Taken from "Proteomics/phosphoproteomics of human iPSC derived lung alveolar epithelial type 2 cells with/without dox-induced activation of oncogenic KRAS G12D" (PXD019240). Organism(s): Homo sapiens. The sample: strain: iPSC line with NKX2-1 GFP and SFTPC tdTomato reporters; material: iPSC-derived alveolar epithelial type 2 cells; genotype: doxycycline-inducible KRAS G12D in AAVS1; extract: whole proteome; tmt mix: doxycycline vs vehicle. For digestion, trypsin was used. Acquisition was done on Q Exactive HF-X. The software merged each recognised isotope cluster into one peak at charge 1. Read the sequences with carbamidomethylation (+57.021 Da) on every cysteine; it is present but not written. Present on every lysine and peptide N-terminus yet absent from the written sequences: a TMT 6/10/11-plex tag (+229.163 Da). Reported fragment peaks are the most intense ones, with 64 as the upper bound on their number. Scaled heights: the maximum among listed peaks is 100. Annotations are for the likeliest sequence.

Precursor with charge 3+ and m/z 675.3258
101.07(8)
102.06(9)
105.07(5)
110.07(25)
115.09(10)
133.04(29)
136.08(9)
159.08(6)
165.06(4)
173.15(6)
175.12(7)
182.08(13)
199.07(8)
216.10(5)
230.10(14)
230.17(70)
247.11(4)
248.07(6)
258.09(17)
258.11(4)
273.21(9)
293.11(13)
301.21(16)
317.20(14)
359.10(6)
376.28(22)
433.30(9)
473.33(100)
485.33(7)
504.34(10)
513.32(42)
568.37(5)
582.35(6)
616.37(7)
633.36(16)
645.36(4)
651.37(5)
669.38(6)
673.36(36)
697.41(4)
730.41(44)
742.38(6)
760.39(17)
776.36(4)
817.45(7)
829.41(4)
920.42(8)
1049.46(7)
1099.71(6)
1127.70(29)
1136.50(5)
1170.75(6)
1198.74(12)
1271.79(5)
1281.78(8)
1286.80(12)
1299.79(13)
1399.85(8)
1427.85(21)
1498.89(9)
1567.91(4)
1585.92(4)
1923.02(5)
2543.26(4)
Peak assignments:
y1: 376.28
y2: 473.33
y3: 633.36
y4: 730.41
y5: 817.45
b1: 317.20
b3: 513.32
b4: 673.36
b5: 760.39
b6: 920.42
b7: 1049.46
b8: 1136.50
b5-H2O: 742.38
a3: 485.33
a4: 645.36
imm(E): 102.06
imm(C(cam)): 133.04
tag ion: 230.17
ID: SPVCSCESASPCPK
Confidence: high
Monoisotopic mass: 2022.9579 Da
Explained intensity: 52%
Bond coverage: 12 of 13
Protein's organism: Homo sapiens
Order not shown by the fragments: P2-V3